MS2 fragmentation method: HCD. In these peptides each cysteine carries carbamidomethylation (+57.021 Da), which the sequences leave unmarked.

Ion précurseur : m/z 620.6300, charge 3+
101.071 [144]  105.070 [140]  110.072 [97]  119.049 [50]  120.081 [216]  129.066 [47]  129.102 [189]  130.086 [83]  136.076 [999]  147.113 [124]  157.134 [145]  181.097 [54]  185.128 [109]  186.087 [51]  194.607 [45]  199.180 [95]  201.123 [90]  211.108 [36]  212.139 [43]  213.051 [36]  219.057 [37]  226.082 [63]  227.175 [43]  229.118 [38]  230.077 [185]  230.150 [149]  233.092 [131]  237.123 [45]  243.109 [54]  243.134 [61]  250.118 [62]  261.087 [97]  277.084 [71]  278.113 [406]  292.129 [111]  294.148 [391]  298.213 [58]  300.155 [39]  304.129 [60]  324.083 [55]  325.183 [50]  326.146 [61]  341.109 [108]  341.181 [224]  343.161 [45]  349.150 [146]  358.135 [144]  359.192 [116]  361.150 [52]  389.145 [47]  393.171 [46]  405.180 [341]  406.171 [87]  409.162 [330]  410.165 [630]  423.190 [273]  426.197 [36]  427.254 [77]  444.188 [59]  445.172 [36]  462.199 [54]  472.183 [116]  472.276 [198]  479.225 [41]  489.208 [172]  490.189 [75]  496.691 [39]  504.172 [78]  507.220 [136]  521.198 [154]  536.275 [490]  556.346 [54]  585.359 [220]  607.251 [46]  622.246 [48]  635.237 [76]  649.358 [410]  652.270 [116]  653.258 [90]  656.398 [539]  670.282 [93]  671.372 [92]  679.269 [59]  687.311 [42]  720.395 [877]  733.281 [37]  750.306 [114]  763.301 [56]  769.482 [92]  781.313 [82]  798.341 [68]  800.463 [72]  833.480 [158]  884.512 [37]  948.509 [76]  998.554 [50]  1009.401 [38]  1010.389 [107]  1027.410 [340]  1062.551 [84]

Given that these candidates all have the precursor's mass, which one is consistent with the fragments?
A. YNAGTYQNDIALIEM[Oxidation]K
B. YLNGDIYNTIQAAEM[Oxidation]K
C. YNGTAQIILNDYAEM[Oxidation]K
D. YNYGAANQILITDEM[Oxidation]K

A
How many b and y ions match? 17 for A, 3 for B, 5 for C and 4 for D.

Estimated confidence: 99%
Fragment matches: 147.113 is y1 +K, 294.148 is y2 +M[Oxidation], 423.190 is y3 +E, 536.275 is y4 +I, 649.358 is y5 +L, 325.183 is y5++, 720.395 is y6 +A, 833.480 is y7 +I, 948.509 is y8 +D, 1062.551 is y9 +N, 278.113 is b2 +YN, 349.150 is b3 +A, 406.171 is b4 +G, 507.220 is b5 +T, 670.282 is b6 +Y, 798.341 is b7 +Q, 1027.410 is b9 +ND, 129.102 is y1-H2O, 130.086 is y1-NH3, 230.150 is y2-CH4SO, 359.192 is y3-CH4SO, 405.180 is y3-H2O, 472.276 is y4-CH4SO, 585.359 is y5-CH4SO, 656.398 is y6-CH4SO, 769.482 is y7-CH4SO, 884.512 is y8-CH4SO, 998.554 is y9-CH4SO, 261.087 is b2-NH3, 389.145 is b4-NH3, 489.208 is b5-H2O, 490.189 is b5-NH3, 652.270 is b6-H2O, 653.258 is b6-NH3, 781.313 is b7-NH3, 1009.401 is b9-H2O, 1010.389 is b9-NH3, 250.118 is a2, 479.225 is a5, 129.066 is AG internal, 157.134 is IA-CO internal, 185.128 is IA internal, 186.087 is NA internal, 199.180 is LI-CO internal, 201.123 is DI-CO internal, 227.175 is LI internal, 229.118 is DI internal, 230.077 is ND internal, 243.109 is QN internal, 243.134 is IE internal, 277.084 is EM[Oxidation] internal, 292.129 is YQ internal, 298.213 is IAL internal, 300.155 is DIA internal, 343.161 is NDI internal, 358.135 is QND internal, 427.254 is ALIE internal, 521.198 is YQND internal, 101.071 is imm. Q, 136.076 is imm. Y